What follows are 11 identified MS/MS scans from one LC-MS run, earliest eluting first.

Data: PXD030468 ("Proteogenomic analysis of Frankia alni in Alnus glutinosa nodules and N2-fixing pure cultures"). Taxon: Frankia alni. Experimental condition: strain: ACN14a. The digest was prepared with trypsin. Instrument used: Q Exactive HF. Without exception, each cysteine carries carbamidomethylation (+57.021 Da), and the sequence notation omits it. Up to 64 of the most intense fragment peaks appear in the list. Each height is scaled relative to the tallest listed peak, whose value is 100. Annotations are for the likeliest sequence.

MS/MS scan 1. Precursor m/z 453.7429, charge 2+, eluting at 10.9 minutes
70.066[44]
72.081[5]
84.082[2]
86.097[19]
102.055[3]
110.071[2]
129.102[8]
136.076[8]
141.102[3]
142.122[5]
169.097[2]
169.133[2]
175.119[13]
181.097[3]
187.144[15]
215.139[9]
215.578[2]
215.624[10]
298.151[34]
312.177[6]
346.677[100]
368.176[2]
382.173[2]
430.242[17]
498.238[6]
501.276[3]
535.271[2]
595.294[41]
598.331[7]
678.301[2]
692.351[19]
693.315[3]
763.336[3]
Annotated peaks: 175.12 = y1 +R, 312.18 = y2 +H, 498.24 = y4 +GE, 595.29 = y5 +P, 298.15 = y5(2+), 692.35 = y6 +P, 346.68 = y6(2+), 215.14 = b2 +LT, 187.14 = a2, 70.07 = P immonium, 86.10 = L/I immonium, 102.06 = E immonium, 110.07 = H immonium
Assignment: LTPPGEHR
P(correct): 0.95

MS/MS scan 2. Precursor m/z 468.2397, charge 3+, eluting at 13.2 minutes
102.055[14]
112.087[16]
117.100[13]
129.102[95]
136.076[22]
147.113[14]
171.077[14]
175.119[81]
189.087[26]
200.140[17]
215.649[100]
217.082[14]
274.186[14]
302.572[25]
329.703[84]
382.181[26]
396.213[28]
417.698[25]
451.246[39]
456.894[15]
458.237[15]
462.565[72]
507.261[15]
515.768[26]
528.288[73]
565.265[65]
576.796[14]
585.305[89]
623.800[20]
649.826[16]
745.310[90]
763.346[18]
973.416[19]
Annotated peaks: 175.12 = y1 +R, 274.19 = y2 +V, 215.65 = y3(2+) +R, 329.70 = y5(2+) +LD, 451.25 = y7(2+) +NE, 515.77 = y8(2+) +E, 396.21 = y9(3+) +R, 217.08 = b2 +SE, 745.31 = b6, 973.42 = b8 +LD, 565.27 = b9(2+) +R, 528.29 = y4-NH3, 585.31 = y9-NH3(2+), 649.83 = y10-NH3(2+), 189.09 = a2, 462.57 = p-NH3(3+), 102.06 = E immonium, 112.09 = R-NH3 immonium
Assignment: SERENELDRVR
P(correct): 0.99

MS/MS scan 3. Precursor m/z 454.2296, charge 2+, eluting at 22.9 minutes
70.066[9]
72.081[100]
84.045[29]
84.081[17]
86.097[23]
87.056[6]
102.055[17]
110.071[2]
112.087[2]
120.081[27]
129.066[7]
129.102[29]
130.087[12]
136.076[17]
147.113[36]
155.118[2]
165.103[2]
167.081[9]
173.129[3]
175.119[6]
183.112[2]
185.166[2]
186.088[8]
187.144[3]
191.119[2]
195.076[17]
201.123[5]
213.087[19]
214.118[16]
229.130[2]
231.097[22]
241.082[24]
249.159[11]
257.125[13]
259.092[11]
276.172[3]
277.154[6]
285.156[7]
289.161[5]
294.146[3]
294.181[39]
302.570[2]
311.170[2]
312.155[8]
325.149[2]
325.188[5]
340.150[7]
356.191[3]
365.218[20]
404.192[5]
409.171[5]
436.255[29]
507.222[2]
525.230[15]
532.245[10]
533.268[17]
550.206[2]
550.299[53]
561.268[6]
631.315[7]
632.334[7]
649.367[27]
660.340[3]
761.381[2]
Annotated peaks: 147.11 = y1 +K, 294.18 = y2 +F, 365.22 = y3 +A, 436.26 = y4 +A, 550.30 = y5 +N, 649.37 = y6 +V, 325.19 = y6(2+), 259.09 = b2 +EE, 129.10 = y1-H2O, 130.09 = y1-NH3, 276.17 = y2-H2O, 277.15 = y2-NH3, 533.27 = y5-NH3, 632.33 = y6-NH3, 761.38 = y7-NH3, 241.08 = b2-H2O, 340.15 = b3-H2O, 525.23 = b5-H2O, 102.06 = a1, 231.10 = a2, 186.09 = int. NA, 214.12 = int. VN, 257.13 = int. NAA, 285.16 = int. VNA, 356.19 = int. VNAA, 404.19 = int. NAAF, 72.08 = V immonium, 84.05 = E-H2O immonium, 84.08 = K-NH3 immonium, 87.06 = N immonium, 120.08 = F immonium
Assignment: EEVNAAFK
P(correct): 0.99

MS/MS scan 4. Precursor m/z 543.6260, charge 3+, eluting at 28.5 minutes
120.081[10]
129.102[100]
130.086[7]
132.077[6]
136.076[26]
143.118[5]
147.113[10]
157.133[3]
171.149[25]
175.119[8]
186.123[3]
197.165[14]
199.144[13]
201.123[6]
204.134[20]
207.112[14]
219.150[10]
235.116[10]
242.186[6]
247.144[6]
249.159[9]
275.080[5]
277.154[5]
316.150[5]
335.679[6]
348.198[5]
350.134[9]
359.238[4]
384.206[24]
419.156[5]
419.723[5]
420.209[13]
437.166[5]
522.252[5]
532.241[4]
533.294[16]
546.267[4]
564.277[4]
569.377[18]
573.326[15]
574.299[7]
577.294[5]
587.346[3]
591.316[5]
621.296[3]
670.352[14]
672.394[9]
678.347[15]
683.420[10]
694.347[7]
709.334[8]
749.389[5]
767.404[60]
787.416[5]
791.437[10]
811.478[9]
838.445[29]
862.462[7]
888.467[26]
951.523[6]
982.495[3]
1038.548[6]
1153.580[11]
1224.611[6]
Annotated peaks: 147.11 = y1 +K, 204.13 = y2 +G, 420.21 = y4 +SE, 533.29 = y5 +L, 670.35 = y6 +H, 335.68 = y6(2+), 767.40 = y7 +P, 384.21 = y7(2+), 838.45 = y8 +A, 419.72 = y8(2+), 951.52 = y9 +I, 1038.55 = y10 +S, 1153.58 = y11 +D, 577.29 = y11(2+), 1224.61 = y12 +A, 694.35 = y13(2+) +Y, 242.19 = b2 +KI, 591.32 = b5 +YAD, 678.35 = b6 +S, 791.44 = b7 +I, 862.46 = b8 +A, 129.10 = y1-H2O, 130.09 = y1-NH3, 186.12 = y2-H2O, 316.15 = y3-NH3, 749.39 = y7-H2O, 201.12 = int. SI, 249.16 = int. IY-CO, 277.15 = int. IY, 350.13 = int. YAD, 437.17 = int. YADS, 564.28 = int. PHLSE, 621.30 = int. PHLSEG, 136.08 = Y immonium
Assignment: KIYADSIAPHLSEGK
P(correct): 0.99

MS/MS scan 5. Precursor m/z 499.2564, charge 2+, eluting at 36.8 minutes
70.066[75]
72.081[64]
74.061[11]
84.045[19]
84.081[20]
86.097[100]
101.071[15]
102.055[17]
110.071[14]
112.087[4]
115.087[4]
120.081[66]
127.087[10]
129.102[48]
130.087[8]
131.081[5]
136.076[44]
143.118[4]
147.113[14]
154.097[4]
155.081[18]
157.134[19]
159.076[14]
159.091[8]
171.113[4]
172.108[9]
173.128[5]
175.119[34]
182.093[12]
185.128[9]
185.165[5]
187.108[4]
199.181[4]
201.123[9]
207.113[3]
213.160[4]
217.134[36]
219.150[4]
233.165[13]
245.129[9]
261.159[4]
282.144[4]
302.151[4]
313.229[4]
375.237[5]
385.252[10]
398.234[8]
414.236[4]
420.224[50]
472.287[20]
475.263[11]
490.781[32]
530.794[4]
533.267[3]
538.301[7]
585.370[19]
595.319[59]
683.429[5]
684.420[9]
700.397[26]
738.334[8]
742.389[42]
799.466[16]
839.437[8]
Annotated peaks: 175.12 = y1 +R, 375.24 = y3 +TV, 538.30 = y4 +Y, 595.32 = y5 +G, 742.39 = y6 +F, 839.44 = y7 +P, 420.22 = y7(2+), 159.08 = b2 +TG, 74.06 = a1, 131.08 = a2, 127.09 = int. GP-CO, 155.08 = int. GP, 173.13 = int. TV-CO, 201.12 = int. TV, 217.13 = int. PF-CO, 245.13 = int. PF, 302.15 = int. GPF, 70.07 = P immonium, 72.08 = V immonium, 112.09 = R-NH3 immonium, 120.08 = F immonium, 136.08 = Y immonium
Assignment: TGPFGYTVR
P(correct): 0.99
Likely interfering peptide: QAVDISPLR (2+), giving 472.29 = y4, 585.37 = y5, 700.40 = y6, 799.47 = y7

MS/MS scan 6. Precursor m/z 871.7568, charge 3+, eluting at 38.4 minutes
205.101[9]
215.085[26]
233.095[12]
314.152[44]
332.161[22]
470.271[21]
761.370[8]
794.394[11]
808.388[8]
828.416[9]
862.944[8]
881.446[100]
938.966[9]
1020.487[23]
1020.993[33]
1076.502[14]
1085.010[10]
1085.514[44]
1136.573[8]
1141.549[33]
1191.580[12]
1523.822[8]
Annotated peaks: 1136.57 = y9, 881.45 = y15(2+), 938.97 = y16(2+) +D, 1020.49 = y17(2+) +Y, 761.37 = y19(3+) +IE, 794.39 = y20(3+) +V, 233.10 = b2 +MT, 332.16 = b3 +V, 1191.58 = b10, 1085.01 = b18(2+), 1141.55 = b19(2+) +L, 215.09 = b2-H2O, 314.15 = b3-H2O, 1076.50 = b18-NH3(2+), 205.10 = a2, 1020.99 = y17(2+) iso1
Assignment: MTVIEYDPKNSQADEYRQLANK
P(correct): 0.90

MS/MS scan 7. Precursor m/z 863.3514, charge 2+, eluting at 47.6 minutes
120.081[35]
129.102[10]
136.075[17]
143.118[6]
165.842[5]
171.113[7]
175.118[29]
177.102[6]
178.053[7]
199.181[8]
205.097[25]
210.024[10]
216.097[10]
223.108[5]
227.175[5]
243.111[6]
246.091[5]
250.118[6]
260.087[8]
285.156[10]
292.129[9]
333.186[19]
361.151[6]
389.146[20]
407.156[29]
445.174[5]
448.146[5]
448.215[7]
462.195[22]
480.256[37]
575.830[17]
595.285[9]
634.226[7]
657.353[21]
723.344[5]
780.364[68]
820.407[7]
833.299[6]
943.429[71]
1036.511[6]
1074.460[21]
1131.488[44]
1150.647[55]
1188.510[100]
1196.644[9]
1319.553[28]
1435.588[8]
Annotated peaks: 175.12 = y1 +R, 333.19 = y3 +SA, 480.26 = y4 +F, 595.29 = y5 +D, 723.34 = y6 +Q, 780.36 = y7 +G, 943.43 = y8 +Y, 1074.46 = y9 +M, 1131.49 = y10 +G, 1188.51 = y11 +G, 1319.55 = y12 +M, 205.10 = b2 +FG, 292.13 = b3 +S, 407.16 = b4 +D, 389.15 = b4-H2O, 634.23 = b7-H2O, 177.10 = a2, 246.09 = int. MGG, 260.09 = int. GSD, 120.08 = F immonium, 136.08 = Y immonium
Assignment: FGSDMGGMYGQDFSAR
P(correct): 0.99

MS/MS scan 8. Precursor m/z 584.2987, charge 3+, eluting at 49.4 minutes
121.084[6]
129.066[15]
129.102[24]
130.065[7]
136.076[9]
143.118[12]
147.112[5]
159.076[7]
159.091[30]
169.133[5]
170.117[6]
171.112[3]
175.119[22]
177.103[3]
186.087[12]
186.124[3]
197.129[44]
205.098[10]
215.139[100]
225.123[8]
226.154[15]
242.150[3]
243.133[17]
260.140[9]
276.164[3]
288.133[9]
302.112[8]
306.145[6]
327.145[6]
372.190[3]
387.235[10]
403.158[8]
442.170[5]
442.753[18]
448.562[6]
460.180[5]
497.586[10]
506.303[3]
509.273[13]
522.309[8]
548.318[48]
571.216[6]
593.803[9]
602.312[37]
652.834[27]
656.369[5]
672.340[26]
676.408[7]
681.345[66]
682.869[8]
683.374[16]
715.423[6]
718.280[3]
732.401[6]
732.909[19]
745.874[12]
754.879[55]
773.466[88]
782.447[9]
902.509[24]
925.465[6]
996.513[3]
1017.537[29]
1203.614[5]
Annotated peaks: 175.12 = y1 +R, 548.32 = y4 +PYI, 676.41 = y5 +K, 773.47 = y6 +P, 387.24 = y6(2+), 902.51 = y7 +E, 1017.54 = y8 +D, 509.27 = y8(2+), 1203.61 = y9 +W, 602.31 = y9(2+), 652.83 = y10(2+) +T, 681.35 = y11(2+) +G, 754.88 = y12(2+) +F, 243.13 = b2 +EI, 442.75 = y7-H2O(2+), 593.80 = y9-NH3(2+), 672.34 = y11-H2O(2+), 745.87 = y12-H2O(2+), 225.12 = b2-H2O, 372.19 = b3-H2O, 215.14 = a2, 159.08 = int. GT, 177.10 = int. FG-CO, 205.10 = int. FG, 226.15 = int. PK, 260.14 = int. TW-CO, 288.13 = int. TW, 302.11 = int. WD, 306.15 = int. FGT, 403.16 = int. TWD, 460.18 = int. GTWD, 136.08 = Y immonium, 159.09 = W immonium
Assignment: EIFGTWDEPKPYIR
P(correct): 0.99

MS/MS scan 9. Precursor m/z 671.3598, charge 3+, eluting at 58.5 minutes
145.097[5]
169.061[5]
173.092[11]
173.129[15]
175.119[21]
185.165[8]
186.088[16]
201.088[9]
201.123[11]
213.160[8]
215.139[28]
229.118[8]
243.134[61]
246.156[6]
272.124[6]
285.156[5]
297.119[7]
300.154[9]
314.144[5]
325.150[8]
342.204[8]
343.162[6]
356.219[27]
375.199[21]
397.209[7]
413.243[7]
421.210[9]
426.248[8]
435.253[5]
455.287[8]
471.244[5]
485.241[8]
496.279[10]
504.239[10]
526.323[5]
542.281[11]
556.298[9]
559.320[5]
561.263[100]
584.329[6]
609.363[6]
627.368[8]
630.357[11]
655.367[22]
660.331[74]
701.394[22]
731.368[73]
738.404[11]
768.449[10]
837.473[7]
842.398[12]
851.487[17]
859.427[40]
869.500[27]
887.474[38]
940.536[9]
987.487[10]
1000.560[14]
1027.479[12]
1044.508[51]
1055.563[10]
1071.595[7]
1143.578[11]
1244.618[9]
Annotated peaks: 175.12 = y1 +R, 375.20 = y3 +AE, 504.24 = y4 +E, 561.26 = y5 +G, 660.33 = y6 +V, 731.37 = y7 +A, 859.43 = y8 +Q, 987.49 = y9 +Q, 1044.51 = y10 +G, 1143.58 = y11 +V, 1244.62 = y12 +T, 243.13 = b2 +IE, 356.22 = b3 +L, 455.29 = b4 +V, 584.33 = b5 +E, 655.37 = b6 +A, 768.45 = b7 +L, 869.50 = b8 +T, 842.40 = y8-NH3, 421.21 = y8-H2O(2+), 485.24 = y9-H2O(2+), 1027.48 = y10-NH3, 851.49 = b8-H2O, 215.14 = a2, 627.37 = a6, 173.09 = int. EA-CO, 173.13 = int. TV-CO, 185.17 = int. LV-CO, 186.09 = int. GQ, 201.09 = int. EA, 201.12 = int. TV, 213.16 = int. LV, 229.12 = int. VE, 285.16 = int. VGQ, 300.15 = int. VEA, 314.14 = int. GQQ, 342.20 = int. ELV, 471.24 = int. ELVE
Assignment: IELVEALTVGQQAVGEAER
P(correct): 0.99

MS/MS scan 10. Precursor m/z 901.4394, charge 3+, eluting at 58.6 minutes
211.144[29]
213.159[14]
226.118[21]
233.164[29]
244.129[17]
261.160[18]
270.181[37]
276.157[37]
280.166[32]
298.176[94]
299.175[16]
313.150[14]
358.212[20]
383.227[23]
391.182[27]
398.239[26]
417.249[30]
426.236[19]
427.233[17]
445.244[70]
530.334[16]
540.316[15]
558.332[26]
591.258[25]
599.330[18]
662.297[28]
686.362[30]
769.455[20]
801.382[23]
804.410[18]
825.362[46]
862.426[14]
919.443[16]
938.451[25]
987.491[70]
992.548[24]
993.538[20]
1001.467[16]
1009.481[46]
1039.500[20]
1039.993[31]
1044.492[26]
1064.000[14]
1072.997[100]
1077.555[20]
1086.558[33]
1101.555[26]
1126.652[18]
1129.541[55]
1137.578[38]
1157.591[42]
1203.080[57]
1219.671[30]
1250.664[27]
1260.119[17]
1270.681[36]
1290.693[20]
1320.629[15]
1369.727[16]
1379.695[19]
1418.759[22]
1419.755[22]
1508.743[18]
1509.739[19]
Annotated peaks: 599.33 = y5, 686.36 = y6 +S, 801.38 = y7 +D, 987.49 = y9 +SV, 1086.56 = y10 +V, 1157.59 = y11 +A, 1270.68 = y12 +L
Assignment: DDLGSFQNDNVQVLAVSVDSPFAHK
P(correct): 0.90

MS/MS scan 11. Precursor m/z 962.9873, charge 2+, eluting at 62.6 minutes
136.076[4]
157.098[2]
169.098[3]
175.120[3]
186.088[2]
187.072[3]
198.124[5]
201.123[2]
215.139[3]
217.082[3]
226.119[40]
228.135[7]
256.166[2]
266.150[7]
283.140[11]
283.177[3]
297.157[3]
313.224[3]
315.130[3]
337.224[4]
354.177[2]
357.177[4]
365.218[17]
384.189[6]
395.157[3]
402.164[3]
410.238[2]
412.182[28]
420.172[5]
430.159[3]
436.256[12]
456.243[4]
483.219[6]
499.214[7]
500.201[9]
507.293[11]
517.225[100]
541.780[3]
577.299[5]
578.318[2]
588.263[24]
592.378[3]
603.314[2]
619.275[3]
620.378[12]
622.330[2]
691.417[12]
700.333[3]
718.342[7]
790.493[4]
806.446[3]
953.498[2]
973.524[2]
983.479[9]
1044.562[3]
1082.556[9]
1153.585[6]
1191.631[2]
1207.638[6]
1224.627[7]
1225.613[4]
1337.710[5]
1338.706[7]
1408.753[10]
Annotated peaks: 420.17 = y4, 517.23 = y5 +P, 588.26 = y6 +A, 1207.64 = y13, 157.10 = b2 +VG, 228.14 = b3 +A, 456.24 = b5 +LD, 603.31 = b6 +F, 718.34 = b7 +D, 983.48 = b10 +PPA, 1082.56 = b11 +V, 1153.59 = b12 +A, 1224.63 = b13 +A, 1337.71 = b14 +L, 1408.75 = b15 +A, 217.08 = y2-H2O, 402.16 = y4-H2O, 499.21 = y5-H2O, 500.20 = y5-NH3, 700.33 = b7-H2O, 169.10 = int. PA, 186.09 = int. QG, 187.07 = int. GE, 198.12 = int. PQ-CO, 226.12 = int. PQ, 256.17 = int. AAL, 266.15 = int. PPA, 283.14 = int. PQG, 297.16 = int. APQ, 315.13 = int. QGE, 354.18 = int. APQG, 357.18 = int. GALD, 365.22 = int. PPAV, 410.24 = int. LAPQ, 412.18 = int. PQGE, 436.26 = int. PPAVA, 507.29 = int. PPAVAA, 1338.71 = b14 iso1
Assignment: VGALDFDPPAVAALAPQGES
P(correct): 0.99